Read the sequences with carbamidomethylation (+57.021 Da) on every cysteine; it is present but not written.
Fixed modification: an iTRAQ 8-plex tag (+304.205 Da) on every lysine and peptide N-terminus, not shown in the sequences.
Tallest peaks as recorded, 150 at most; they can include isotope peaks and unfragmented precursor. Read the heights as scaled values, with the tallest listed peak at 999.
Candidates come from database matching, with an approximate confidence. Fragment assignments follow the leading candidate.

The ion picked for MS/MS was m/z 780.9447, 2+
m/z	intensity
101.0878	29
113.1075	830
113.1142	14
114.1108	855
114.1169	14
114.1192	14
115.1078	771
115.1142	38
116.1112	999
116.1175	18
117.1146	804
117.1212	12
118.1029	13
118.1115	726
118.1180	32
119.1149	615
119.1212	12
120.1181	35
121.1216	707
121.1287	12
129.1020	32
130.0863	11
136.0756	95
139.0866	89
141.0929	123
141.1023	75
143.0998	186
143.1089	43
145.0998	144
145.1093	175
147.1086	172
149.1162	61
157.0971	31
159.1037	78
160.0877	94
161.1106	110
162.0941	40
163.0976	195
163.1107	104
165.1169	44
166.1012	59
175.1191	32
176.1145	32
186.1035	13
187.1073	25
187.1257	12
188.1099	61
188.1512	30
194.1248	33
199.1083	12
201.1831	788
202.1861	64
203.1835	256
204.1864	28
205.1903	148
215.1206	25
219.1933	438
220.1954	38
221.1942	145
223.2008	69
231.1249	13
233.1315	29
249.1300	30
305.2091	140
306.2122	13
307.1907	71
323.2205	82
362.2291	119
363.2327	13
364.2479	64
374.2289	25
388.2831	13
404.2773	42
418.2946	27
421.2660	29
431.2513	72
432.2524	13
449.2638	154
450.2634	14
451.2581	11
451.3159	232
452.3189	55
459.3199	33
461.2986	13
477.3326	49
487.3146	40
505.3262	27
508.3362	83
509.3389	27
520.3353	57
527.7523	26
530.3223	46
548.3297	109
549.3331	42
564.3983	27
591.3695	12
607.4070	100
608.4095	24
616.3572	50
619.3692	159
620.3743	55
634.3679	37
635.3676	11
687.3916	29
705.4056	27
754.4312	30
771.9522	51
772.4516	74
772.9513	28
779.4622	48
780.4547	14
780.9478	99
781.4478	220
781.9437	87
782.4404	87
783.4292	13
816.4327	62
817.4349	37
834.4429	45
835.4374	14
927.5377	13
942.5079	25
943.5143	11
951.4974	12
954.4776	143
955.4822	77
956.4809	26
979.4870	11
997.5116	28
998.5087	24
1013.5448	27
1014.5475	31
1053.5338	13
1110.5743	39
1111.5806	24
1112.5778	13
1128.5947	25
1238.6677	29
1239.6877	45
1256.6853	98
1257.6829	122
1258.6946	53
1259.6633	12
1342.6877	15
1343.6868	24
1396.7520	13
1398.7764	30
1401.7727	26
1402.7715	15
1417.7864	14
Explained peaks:
y1 451.3159
y2 508.3362
y3 607.4070
y6 942.5079
y7 1013.5448
b1 362.2291
b2 449.2638
b3 548.3297
b4 619.3692
b7 954.4776
b8 1053.5338
b9 1110.5743
y4-NH3 705.4056
b2-H2O 431.2513
b3-H2O 530.3223
a2 421.2660
a3 520.3353
a4 591.3695
parent-H2O(2+) 771.9522
imm. Y 136.0756
whole tag 305.2091
tag reporter 113.1075
tag reporter 113.1142
tag reporter 114.1108
tag reporter 114.1169
tag reporter 114.1192
tag reporter 115.1078
tag reporter 115.1142
tag reporter 116.1112
tag reporter 116.1175
tag reporter 117.1146
tag reporter 117.1212
tag reporter 118.1029
tag reporter 118.1115
tag reporter 118.1180
tag reporter 119.1149
tag reporter 119.1212
tag reporter 120.1181
tag reporter 121.1216
whole tag iso1 306.2122
b1 iso1 363.2327
b2-H2O iso1 432.2524
b2 iso1 450.2634
y1 iso1 452.3189
y2 iso1 509.3389
b3 iso1 549.3331
y3 iso1 608.4095
b4 iso1 620.3743
parent-H2O(2+) iso1 772.4516
parent-H2O(2+) iso2 772.9513
y6 iso1 943.5143
b7 iso1 955.4822
b7 iso2 956.4809
y7 iso1 1014.5475
b9 iso1 1111.5806
b9 iso2 1112.5778
Proposed sequence: GSVAYGDVGK
Match probability: 99%
Elemental formula: C55[13C]14H113N17[15N]2O21; Precursor mass error: -1.3 ppm; Intensity explained: 58%; Bonds covered: 7 of 9; Protein match: Phycobilisome rod linker polypeptide (cpcC1, B0JHB8); Position in protein: 229-238

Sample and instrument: Sample: Microcystis aeruginosa. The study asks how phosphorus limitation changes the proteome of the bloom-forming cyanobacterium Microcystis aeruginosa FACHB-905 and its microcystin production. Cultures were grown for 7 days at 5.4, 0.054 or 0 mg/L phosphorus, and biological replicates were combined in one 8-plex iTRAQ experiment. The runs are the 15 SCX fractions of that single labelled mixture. Experimental condition: strain: FACHB-905; material: cells; medium: BG-11 with varied phosphorus; time: 7 days; mixed conditions: phosphorus 5.4 mg/L (2 replicates), 0.054 mg/L (3 replicates), 0 mg/L (3 replicates); fraction: SCX fraction 7. Peptides were produced with trypsin as the protease. Acquisition: HCD on Q Exactive HF.